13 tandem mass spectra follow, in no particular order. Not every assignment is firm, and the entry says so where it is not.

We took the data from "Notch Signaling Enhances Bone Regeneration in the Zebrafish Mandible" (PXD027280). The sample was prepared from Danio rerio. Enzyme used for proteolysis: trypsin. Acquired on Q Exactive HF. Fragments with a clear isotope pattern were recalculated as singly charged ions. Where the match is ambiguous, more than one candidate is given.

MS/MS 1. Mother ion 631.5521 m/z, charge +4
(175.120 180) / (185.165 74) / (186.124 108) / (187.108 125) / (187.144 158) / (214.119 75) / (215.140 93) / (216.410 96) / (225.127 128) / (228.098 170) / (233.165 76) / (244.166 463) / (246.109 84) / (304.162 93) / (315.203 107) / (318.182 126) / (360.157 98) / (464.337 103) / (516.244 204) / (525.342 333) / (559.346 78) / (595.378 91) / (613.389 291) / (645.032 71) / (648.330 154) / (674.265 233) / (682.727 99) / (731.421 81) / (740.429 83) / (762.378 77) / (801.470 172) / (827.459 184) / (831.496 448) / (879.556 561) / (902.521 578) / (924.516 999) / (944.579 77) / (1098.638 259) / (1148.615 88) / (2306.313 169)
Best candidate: VSADADDPFDALSGTLPSSQPLAPK with an aluminium ion in place of three protons (+23.958 Da) (unlocalised)
Probability: 0.40
Peak identities:
mz,ion
244.166,y2
315.203,y3
525.342,y5
740.429,y7
827.459,y8
924.516,y9
187.108,b2
228.098,SGT-H2O internal
246.109,SGT internal
360.157,DPF internal

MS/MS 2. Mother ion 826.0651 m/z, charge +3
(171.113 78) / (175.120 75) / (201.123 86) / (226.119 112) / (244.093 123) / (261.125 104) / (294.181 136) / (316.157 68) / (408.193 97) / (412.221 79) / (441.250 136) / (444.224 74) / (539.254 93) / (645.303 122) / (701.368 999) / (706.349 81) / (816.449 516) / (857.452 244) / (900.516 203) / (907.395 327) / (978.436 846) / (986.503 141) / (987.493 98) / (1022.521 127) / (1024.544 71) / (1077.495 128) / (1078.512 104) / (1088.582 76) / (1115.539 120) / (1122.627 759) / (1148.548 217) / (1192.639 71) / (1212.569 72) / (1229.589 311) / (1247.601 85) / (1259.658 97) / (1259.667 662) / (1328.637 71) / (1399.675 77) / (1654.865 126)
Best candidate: C(cam)K(cam)GIEFDAVAVNEEGVPYFFK
Probability: 0.55
Other contenders: C(cam)KGIE(cam)FDAVAVNEEGVPYFFK (confidence 0.10); (cam)-C(cam)KGIEFDAVAVNEEGVPYFFK (confidence 0.05)
Peak identities, taking the likeliest candidate:
mz,ion
294.181,y2
441.250,y3
701.368,y5
857.452,y7
986.503,y8
1115.539,y9
1229.589,y10
1328.637,y11
1399.675,y12
645.303,b5
907.395,b7
978.436,b8
1077.495,b9
539.254,b9++
1148.548,b10
1247.601,b11
1212.569,y10-NH3
171.113,GI internal
244.093,NE internal
261.125,PY internal
408.193,PYF internal

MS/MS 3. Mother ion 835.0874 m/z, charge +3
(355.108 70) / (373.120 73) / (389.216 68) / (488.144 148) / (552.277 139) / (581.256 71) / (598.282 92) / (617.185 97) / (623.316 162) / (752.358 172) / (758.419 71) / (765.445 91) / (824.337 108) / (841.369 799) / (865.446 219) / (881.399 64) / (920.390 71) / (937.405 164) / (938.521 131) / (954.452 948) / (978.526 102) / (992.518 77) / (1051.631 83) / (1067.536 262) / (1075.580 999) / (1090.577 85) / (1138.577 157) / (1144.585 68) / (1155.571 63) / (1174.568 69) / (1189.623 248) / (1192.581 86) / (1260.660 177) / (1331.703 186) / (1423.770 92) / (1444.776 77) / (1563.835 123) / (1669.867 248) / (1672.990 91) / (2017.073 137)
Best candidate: (cam)-MQGSLEDQIIAANPLLEAYGNAK
Probability: 0.35
Other contenders: M(cam)QGSLEDQIIAANPLLEAYGNAK (confidence 0.15); MQGSLE(cam)DQIIAANPLLEAYGNAK (confidence 0.10); MQGSLED(cam)QIIAANPLLEAYGNAK (confidence 0.10)
Peak identities, taking the likeliest candidate:
mz,ion
389.216,y4
552.277,y5
623.316,y6
752.358,y7
865.446,y8
978.526,y9
1075.580,y10
1189.623,y11
1260.660,y12
1331.703,y13
1444.776,y14

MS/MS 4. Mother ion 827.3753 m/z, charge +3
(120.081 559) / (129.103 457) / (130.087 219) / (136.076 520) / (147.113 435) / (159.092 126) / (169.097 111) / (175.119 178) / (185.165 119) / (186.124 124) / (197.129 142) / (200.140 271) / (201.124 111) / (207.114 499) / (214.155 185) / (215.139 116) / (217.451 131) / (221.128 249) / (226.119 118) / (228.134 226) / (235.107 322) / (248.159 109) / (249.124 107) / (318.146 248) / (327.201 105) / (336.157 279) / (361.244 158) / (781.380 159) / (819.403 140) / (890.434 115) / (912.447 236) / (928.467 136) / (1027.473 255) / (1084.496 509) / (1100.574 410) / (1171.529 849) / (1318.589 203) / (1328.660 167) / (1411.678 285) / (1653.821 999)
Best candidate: AGSASGDPGSVPTSSVMESWREER via the M+1 peak
Probability: 0.35
Other contenders: KAGGAC(cam)EVTSETC(cam)PPEKSAC(cam)AAAK (confidence 0.10)
Peak identities, taking the likeliest candidate:
mz,ion
175.119,y1
890.434,y15++
1084.496,b13
1171.529,b14
159.092,Imm-W

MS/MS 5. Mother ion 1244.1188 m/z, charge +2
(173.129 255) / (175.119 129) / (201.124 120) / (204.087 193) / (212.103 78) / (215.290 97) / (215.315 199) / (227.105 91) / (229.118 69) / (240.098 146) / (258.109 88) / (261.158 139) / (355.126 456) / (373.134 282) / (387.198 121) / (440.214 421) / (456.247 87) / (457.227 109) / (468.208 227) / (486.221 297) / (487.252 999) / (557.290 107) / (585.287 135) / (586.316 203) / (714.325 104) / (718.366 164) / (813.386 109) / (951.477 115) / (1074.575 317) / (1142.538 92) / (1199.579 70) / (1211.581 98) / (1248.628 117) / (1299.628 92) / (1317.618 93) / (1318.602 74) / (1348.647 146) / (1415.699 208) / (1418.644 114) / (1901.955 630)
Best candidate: EQDIVPTGVTEEVNELFVPENK via the M+1 peak
Probability: 0.90
Backbone bonds with an ion: 7 of 21 | Taxon: Danio rerio | Order not fixed by the main ion series: E1-Q2, P6-F17, P19-E20, N21-K22
Peak identities:
mz,ion
261.158,y2
487.252,y4
586.316,y5
1901.955,y17
951.477,y17++
258.109,b2
373.134,b3
486.221,b4
585.287,b5
240.098,b2-H2O
355.126,b3-H2O
468.208,b4-H2O
557.290,a5
173.129,VT-CO internal
201.124,VT internal
227.105,PE internal
229.118,DI internal
440.214,VPEN internal
456.247,QDIV internal

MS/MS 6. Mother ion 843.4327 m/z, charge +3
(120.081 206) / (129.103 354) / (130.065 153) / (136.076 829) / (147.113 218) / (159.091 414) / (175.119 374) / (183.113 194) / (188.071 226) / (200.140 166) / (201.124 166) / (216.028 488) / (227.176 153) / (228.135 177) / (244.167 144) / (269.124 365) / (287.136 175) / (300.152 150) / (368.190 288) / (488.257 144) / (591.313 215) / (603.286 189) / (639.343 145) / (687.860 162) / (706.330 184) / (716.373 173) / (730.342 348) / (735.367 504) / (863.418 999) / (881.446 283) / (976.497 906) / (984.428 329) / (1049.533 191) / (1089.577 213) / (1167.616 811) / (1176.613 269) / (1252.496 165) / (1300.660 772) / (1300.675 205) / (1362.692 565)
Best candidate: LNLSC(cam)HVC(cam)GSPPVKIQWMKDR via the M+3 peak
Probability: 0.80
Peak identities:
mz,ion
175.119,y1
735.367,y5
368.190,y5++
863.418,y6
976.497,y7
228.135,b2
984.428,b8
200.140,a2
159.091,Imm-W

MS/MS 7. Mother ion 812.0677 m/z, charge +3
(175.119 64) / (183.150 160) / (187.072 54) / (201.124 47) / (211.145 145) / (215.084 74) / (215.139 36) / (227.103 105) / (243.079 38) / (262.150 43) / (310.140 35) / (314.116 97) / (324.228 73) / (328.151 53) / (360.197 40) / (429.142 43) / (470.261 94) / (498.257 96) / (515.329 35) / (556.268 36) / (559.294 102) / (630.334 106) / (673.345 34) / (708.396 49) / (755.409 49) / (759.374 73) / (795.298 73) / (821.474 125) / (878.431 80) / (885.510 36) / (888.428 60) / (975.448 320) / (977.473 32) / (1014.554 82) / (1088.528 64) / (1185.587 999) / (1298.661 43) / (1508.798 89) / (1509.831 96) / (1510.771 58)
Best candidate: C(pyrocam)VADPETGLPLLPISEEAAQNAR
Probability: 0.75
Peak identities:
mz,ion
175.119,y1
360.197,y3
559.294,y5
630.334,y6
759.374,y7
975.448,y9
1088.528,y10
1185.587,y11
1298.661,y12
1508.798,y14
243.079,b2
314.116,b3
429.142,b4
795.298,b8-H2O
215.084,a2
183.150,LP-CO internal
187.072,AD internal
201.124,IS internal
211.145,LP internal
227.103,PE internal
310.140,PET-H2O internal
324.228,LPL internal
328.151,PET internal
498.257,PETGL internal

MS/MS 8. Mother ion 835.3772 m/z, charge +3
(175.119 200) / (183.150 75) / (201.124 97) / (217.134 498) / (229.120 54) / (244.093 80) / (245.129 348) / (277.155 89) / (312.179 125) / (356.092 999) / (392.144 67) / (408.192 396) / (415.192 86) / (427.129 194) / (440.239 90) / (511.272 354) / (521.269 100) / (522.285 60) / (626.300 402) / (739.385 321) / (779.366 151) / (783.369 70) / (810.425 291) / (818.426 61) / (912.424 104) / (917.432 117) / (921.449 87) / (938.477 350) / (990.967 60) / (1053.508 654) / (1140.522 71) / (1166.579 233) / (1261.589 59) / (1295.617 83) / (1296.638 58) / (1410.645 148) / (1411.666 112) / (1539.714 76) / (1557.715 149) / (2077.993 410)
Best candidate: unknown

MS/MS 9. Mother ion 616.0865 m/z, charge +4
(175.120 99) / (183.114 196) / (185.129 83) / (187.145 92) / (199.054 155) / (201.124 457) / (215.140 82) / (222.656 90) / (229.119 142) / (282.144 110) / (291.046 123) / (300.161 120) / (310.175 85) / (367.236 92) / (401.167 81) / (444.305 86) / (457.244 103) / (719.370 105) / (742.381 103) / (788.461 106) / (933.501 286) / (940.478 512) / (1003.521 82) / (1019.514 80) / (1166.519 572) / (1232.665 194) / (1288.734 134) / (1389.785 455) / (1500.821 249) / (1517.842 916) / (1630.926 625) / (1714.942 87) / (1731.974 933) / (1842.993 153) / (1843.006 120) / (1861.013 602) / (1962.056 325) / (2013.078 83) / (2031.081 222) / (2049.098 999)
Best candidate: EVAISTETIQTTK(cam)TQITDLRR
Probability: 0.55
Other contenders: EVAISTETIQTTKTQITD(cam)LRR (confidence 0.10)
Peak identities, taking the likeliest candidate:
mz,ion
175.120,y1
444.305,y3
222.656,y3++
1288.734,y10
1389.785,y11
1517.842,y12
1630.926,y13
1731.974,y14
1861.013,y15
1962.056,y16
2049.098,y17
229.119,b2
1500.821,y12-NH3
1714.942,y14-NH3
1843.006,y15-H2O
2031.081,y17-H2O
282.144,b3-H2O
201.124,a2
185.129,AI internal
187.145,TI-CO internal
215.140,TI internal

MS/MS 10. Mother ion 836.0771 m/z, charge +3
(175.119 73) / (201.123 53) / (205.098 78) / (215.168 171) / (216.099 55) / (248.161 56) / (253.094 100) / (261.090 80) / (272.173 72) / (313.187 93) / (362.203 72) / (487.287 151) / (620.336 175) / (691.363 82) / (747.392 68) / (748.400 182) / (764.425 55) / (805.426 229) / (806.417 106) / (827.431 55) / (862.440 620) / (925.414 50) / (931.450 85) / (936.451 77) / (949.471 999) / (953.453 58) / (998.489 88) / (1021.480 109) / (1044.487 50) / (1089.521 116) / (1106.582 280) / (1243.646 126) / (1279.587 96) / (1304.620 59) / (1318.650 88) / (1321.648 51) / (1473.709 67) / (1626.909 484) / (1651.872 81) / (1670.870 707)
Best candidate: FGATYGGN(deam)RLFSGARSGGGASSALSR via the M+1 peak
Probability: 0.90
Backbone bonds with an ion: 8 of 25 | Taxon: Danio rerio | Order not fixed by the main ion series: F1-G2, A3-R9, L10-R15, G19-A20, S21-S25
Peak identities:
mz,ion
175.119,y1
620.336,y6
748.400,y8
805.426,y9
862.440,y10
949.471,y11
205.098,b2
925.414,b9
931.450,y11-H2O
1021.480,b10-NH3
201.123,LS internal
216.099,SGA internal

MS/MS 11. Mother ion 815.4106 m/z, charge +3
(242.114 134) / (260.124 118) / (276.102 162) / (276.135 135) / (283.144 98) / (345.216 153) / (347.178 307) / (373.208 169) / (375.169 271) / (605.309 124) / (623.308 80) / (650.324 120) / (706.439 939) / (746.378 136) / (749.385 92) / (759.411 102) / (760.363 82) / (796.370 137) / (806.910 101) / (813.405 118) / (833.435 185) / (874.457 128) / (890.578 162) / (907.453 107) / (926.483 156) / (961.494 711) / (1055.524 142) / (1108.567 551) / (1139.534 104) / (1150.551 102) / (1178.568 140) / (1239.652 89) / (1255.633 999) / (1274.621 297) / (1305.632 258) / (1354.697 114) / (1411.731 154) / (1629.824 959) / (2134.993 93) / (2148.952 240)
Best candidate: AGVHTLDHSLQDIEIC(cam)LDHIR via the M+2 peak
Probability: 0.55
Peak identities:
mz,ion
813.405,y6
926.483,y7
1055.524,y8
1274.621,b12
1629.824,b15
796.370,y6-NH3
347.178,b4-H2O
806.910,b15-NH3++

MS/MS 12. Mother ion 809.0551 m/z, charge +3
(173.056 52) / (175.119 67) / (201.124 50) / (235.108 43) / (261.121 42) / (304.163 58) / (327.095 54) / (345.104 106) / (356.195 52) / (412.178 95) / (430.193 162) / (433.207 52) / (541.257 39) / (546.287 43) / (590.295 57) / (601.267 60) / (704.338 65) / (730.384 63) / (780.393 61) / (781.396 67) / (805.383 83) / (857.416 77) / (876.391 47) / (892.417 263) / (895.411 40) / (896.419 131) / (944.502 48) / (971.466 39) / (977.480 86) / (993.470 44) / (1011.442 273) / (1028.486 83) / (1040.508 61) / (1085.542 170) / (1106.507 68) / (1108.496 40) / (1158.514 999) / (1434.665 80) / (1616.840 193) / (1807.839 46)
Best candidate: TKLDSPTNLDFSDVSTNSFTVH
Probability: 0.90
Error: -0.4 ppm | Backbone bonds with an ion: 8 of 21 | Taxon: Danio rerio | Order not fixed by the main ion series: T1-D10, F11-S12, S18-F19, T20-H22
Peak identities:
mz,ion
356.195,y3
590.295,y5
704.338,y6
805.383,y7
892.417,y8
1106.507,y10
1085.542,b10
1434.665,b13

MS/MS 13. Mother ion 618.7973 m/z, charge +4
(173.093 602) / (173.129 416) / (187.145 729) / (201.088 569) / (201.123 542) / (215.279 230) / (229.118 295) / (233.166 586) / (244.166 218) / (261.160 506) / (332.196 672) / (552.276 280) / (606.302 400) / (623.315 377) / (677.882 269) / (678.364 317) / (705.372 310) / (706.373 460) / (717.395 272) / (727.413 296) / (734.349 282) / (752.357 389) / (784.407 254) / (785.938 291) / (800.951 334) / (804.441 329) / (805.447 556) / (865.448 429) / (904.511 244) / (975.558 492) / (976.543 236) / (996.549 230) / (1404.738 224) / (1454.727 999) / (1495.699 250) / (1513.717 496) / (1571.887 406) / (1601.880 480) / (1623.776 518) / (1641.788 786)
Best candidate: unidentified